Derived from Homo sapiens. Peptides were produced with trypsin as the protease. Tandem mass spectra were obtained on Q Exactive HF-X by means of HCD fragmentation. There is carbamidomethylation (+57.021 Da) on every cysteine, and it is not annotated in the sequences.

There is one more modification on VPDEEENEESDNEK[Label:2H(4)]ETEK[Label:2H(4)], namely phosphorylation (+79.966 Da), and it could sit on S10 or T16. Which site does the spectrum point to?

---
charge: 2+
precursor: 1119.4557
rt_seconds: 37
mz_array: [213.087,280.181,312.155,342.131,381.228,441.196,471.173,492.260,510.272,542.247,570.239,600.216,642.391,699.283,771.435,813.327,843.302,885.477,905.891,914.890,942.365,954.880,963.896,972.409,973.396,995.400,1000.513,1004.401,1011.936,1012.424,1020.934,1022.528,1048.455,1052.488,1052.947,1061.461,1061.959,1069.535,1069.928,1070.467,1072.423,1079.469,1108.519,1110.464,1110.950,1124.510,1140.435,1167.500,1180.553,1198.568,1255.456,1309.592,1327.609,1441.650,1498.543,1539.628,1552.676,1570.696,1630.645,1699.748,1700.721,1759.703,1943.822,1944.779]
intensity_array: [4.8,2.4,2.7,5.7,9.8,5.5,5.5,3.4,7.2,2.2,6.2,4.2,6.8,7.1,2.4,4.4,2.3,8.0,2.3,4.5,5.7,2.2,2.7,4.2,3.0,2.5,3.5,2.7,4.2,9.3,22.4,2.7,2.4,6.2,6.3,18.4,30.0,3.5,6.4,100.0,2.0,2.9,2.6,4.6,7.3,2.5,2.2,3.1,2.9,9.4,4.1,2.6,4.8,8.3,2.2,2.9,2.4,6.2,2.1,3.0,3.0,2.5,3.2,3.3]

The ions y(3) at 381.228, y(4) at 510.272 and y(7) at 885.477 fit S10 and not T16. The peptide is VPDEEENEES[Phospho]DNEK[Label:2H(4)]ETEK[Label:2H(4)]; the site is S10.

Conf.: secure, 99%
Labelled peaks:
1070.467 prec-H3PO4 2+
1020.934 y(17)-H3PO4 2+
381.228 y(3)
1198.568 y(10)-H3PO4
1441.650 y(12)-H3PO4
885.477 y(7)
1110.950 prec-NH3 2+
510.272 y(4)
699.283 b(6)
642.391 y(5)
1069.928 y(17) 2+
570.239 b(5)
1570.696 y(13)-H3PO4
942.365 b(8)
342.131 int(PDE)
471.173 int(PDEE)
441.196 b(4)
1327.609 y(11)-H3PO4
213.087 int(PD)
914.890 y(15)-H3PO4 2+
813.327 b(7)
972.409 y(16)-H3PO4 2+
600.216 int(PDEEE)
1255.456 b(11)-H3PO4
1069.535 y(9)-H3PO4
1000.513 y(8)
492.260 y(4)-H2O
1943.822 y(16)-H3PO4
1167.500 y(9)
1699.748 y(14)-H3PO4
1539.628 y(12)
312.155 b(3)
995.400 b(17)-H3PO4 2+
1759.703 b(15)-H3PO4
771.435 y(6)
280.181 y(2)
1140.435 b(10)-H3PO4
542.247 a(5)
1498.543 b(13)-H3PO4
954.880 y(15)-H2O 2+